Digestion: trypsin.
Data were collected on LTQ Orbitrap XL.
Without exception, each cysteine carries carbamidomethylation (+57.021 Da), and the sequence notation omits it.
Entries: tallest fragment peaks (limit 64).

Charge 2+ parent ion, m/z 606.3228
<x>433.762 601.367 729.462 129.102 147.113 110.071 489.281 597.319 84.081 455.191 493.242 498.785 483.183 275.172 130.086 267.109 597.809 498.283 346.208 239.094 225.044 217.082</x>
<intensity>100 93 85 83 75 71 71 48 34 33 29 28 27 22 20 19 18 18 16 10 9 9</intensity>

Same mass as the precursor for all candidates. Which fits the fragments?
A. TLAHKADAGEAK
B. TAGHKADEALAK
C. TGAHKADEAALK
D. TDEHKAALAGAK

Best fit: D
Matching the b and y ions to the spectrum gives 1 for A, 1 for B, 1 for C and 9 for D.

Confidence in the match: very strong
Ions assigned: 433.762 -> y9^2, 601.367 -> y7, 729.462 -> y8, 129.102 -> y1-18, 147.113 -> y1, 110.071 -> immonium H, 489.281 -> y10-18^2, 597.319 -> parent-18^2, 84.081 -> immonium K-17, 455.191 -> a4, 483.183 -> b4, 275.172 -> y3, 130.086 -> y1-17, 267.109 -> int(EH), 597.809 -> parent-17^2, 498.283 -> y10^2, 346.208 -> y4, 217.082 -> b2